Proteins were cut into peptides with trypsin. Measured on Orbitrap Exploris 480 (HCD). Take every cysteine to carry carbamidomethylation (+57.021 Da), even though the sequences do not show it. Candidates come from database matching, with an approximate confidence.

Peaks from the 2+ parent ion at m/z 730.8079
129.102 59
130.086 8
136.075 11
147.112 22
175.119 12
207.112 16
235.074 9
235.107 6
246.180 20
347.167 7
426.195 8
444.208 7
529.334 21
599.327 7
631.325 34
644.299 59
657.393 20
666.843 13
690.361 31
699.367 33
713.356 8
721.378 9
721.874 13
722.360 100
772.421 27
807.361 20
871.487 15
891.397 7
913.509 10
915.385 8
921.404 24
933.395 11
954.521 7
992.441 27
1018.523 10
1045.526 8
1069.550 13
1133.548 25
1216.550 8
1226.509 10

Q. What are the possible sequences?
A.
  AYSM[+15.9949]ANYPAEGDR	0.99

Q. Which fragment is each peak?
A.
* 136.075 = imm. Y
* 175.119 = y1
* 207.112 = a2
* 235.107 = b2
* 347.167 = y3
* 644.299 = y6
* 807.361 = y7
* 921.404 = y8
* 992.441 = y9
* 1226.509 = y11
Likely co-fragmented peptide: EAKDM[+15.9949]VDGAPSVVK, charge 2, m/z 731.36; its peaks: y1 147.112, y2 246.180, b4 444.208, y5 529.334, y7 657.393, y8 772.421, y9 871.487, b9 933.395, y10 1018.523, y11 1133.548, b12 1216.550